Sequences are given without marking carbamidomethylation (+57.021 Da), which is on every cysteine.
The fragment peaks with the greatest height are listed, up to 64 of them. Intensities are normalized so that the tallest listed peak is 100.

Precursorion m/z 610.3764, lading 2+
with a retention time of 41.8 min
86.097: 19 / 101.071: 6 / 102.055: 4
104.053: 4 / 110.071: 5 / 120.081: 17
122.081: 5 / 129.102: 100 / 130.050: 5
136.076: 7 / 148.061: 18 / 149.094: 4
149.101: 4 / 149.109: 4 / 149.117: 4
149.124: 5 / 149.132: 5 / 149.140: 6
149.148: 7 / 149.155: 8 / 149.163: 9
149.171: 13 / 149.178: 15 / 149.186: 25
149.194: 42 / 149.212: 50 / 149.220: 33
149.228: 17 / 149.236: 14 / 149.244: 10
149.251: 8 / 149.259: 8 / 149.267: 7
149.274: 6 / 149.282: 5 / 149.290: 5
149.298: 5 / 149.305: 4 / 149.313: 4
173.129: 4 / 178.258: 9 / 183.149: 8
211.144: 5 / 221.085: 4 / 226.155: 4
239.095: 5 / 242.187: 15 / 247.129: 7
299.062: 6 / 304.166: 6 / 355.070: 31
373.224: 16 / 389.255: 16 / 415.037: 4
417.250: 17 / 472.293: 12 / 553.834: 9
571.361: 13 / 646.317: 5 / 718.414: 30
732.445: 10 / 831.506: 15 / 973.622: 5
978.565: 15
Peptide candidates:
1. IKFLPFKVVE 99%
PTMs: none; Chemical formula: C62H98N12O13; Bonds covered: 6 of 9; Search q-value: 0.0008; Protein: Endoplasmic reticulum chaperone BiP (HSPA5, P11021); Residues: 112-121; Organism: Homo sapiens; Specificity: one end was not made by the enzyme
Annotated peaks: 86.097 = imm(L/I); 102.055 = imm(E); 120.081 = imm(F); 130.050 = y1-18; 148.061 = y1; 242.187 = b2; 247.129 = y2; 373.224 = internal PFK; 389.255 = b3; 472.293 = internal PFKV; 553.834 = y9^2; 571.361 = internal PFKVV; 718.414 = y6; 831.506 = y7; 973.622 = b8; 978.565 = y8

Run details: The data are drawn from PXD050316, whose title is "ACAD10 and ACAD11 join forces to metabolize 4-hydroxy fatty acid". The sample was sourced from Homo sapiens. enzyme=Glu-C. Instrument: Orbitrap Fusion Lumos, HCD.